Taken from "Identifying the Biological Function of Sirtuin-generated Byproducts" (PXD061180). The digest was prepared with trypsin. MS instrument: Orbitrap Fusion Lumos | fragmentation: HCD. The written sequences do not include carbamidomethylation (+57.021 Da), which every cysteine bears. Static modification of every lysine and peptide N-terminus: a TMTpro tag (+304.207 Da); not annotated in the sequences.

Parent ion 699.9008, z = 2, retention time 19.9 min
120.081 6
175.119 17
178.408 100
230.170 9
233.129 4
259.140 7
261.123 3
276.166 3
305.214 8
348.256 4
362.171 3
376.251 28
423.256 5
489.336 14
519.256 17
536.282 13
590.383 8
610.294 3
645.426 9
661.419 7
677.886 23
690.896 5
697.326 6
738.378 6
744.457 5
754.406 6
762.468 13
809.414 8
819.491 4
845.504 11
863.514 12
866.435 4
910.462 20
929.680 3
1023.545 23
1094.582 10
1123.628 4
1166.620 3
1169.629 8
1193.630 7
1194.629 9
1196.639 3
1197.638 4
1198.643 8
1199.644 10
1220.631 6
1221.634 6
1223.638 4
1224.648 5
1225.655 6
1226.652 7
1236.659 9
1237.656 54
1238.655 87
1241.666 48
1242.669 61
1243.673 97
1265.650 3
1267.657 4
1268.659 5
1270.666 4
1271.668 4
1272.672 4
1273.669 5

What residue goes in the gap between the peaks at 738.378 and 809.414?
Subtraction gives 71.036, which matches the residue mass of alanine (A) (71.037).

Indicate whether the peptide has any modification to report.
Modifications to report: none.

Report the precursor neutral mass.
M = (m/z − 1.00728) × 2 = 1397.787 Da.

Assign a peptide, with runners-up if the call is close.
ALTATTPYTR
Certainty: confident, 99%

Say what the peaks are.
y1 = 175.119, y2-NH3 = 259.140, y2 = 276.166, intact tag = 305.214, a1 = 348.256, internal TPY = 362.171, b1 = 376.251, b2 = 489.336, y4-NH3 = 519.256, y4 = 536.282, b3 = 590.383, b4 = 661.419, parent-H2O++ = 690.896, y6 = 738.378, b5-H2O = 744.457, b5 = 762.468, y7 = 809.414, b6-H2O = 845.504, b6 = 863.514, y8 = 910.462, y9 = 1023.545, b8 = 1123.628

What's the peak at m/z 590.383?
The signal at m/z 590.383 is annotated b3: the first 3 residues (ALT), charge 1+.